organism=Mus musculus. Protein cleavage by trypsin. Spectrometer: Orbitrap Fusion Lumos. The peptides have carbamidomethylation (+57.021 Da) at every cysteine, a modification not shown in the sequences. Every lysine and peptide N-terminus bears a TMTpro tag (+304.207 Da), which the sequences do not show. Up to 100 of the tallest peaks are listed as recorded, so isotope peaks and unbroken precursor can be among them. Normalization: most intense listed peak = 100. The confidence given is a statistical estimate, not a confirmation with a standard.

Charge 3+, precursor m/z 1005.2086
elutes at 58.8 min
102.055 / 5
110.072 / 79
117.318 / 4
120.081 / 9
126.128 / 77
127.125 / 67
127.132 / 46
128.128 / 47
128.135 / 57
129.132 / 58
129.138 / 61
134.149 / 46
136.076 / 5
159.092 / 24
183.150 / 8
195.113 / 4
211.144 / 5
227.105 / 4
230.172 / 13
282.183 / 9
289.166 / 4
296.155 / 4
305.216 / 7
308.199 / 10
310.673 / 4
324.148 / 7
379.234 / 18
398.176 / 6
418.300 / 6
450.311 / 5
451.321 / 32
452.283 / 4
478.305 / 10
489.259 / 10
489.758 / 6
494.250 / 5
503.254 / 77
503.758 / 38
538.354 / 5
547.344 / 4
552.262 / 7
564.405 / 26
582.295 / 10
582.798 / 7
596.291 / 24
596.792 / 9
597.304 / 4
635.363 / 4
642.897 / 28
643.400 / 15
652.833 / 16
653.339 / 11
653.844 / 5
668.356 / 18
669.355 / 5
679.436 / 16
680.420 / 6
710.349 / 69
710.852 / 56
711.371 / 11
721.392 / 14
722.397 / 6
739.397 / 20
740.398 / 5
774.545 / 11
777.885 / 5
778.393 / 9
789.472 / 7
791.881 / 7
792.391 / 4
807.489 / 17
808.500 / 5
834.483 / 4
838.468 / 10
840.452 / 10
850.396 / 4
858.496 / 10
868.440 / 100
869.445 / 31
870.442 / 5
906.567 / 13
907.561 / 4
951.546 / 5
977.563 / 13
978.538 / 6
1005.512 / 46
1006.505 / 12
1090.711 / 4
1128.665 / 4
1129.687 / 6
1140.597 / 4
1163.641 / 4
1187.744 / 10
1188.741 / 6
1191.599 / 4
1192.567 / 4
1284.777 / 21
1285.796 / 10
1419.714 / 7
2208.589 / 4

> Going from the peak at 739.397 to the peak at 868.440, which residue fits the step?
A residue mass of 129.043, that of glutamate (E), matches the observed gap of 129.043.

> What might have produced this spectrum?
FSEAEHWLDYFPPLAVQDLK
Estimated confidence: confident, 99%
Competing matches: nothing close

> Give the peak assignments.
868.440 b5 | 110.072 immonium H | 503.254 b6^2 | 126.128 tag reporter | 710.349 b9^2 | 127.125 tag reporter | 129.138 tag reporter | 129.132 tag reporter | 128.135 tag reporter | 710.852 b9^2 13C | 128.128 tag reporter | 127.132 tag reporter | 134.149 tag reporter | 503.758 b6^2 13C | 451.321 y1 | 869.445 b5 13C | 642.897 y9^2 | 564.405 y2 | 596.291 b7^2 | 159.092 immonium W | 1284.777 y9 | 739.397 b4 | 379.234 int. PPLA | 668.356 b3 | 807.489 y4 | 652.833 b8^2 | 679.436 y3 | 643.400 y9^2 13C | 721.392 b4-H2O | 906.567 y5 | 653.339 b8^2 13C | 1187.744 y8 | 308.199 int. PPL | 478.305 int. PPLAV | 596.792 b7^2 13C | 120.081 immonium F | 282.183 int. PLA | 183.150 int. PL-CO | 552.262 int. HWLD | 789.472 y4-H2O | 305.216 tag ion | 324.148 int. HW | 1419.714 b9 | 791.881 b10^2 | 1188.741 y8 13C | 722.397 b4-H2O 13C | 669.355 b3 13C | 870.442 b5 13C2 | 494.250 b6-H2O^2 | 211.144 int. PL | 102.055 immonium E | 740.398 b4 13C | 136.076 immonium Y | 653.844 b8^2 13C2 | 452.283 b1 | 195.113 int. PP | 1191.599 b7

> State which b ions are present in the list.
b1, b3, b4, b5, b6, b7, b8, b9 and b10.

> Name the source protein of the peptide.
Leucine--tRNA ligase, cytoplasmic (Lars1, Q8BMJ2), residues 176 to 195.

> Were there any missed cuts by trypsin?
None were missed.

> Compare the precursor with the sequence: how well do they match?
The m/z calculates to 1005.2034, so the error is +5.2 ppm.